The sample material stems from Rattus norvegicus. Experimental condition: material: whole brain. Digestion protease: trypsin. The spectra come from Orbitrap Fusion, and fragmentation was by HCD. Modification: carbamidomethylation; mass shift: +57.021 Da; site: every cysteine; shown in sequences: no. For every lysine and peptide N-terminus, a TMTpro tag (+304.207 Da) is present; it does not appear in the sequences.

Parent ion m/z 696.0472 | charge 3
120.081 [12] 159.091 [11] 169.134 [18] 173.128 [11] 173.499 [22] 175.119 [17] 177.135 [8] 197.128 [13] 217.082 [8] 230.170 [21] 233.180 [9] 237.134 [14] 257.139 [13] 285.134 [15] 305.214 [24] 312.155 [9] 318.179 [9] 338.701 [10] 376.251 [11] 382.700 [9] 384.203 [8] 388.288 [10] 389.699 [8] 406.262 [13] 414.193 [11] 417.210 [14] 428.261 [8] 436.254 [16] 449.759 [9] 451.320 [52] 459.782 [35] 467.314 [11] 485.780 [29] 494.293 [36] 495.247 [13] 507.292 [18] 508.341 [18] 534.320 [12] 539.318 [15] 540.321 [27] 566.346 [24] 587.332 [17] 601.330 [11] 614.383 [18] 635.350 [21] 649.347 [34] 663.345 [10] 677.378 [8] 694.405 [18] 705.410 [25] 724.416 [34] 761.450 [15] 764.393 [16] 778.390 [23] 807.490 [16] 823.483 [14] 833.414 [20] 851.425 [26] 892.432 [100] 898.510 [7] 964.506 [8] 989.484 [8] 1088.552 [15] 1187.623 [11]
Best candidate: MAQESLDTVLQDK, probability 0.99
Modifications: only the fixed ones; Molecular formula: C77[13C]14H154N18[15N]4O30S; Theoretical neutral mass: 2085.1273 Da; Intensity explained: 25%; Species: Rattus norvegicus; Observed mass: 2085.120 Da
Annotated peaks:
451.320,y1
566.346,y2
694.405,y3
807.490,y4
436.254,b1
507.292,b2
635.350,b3
764.393,b4
851.425,b5
964.506,b6
677.378,y3-17
338.701,y3-18^2
833.414,b5-18
305.214,tag ion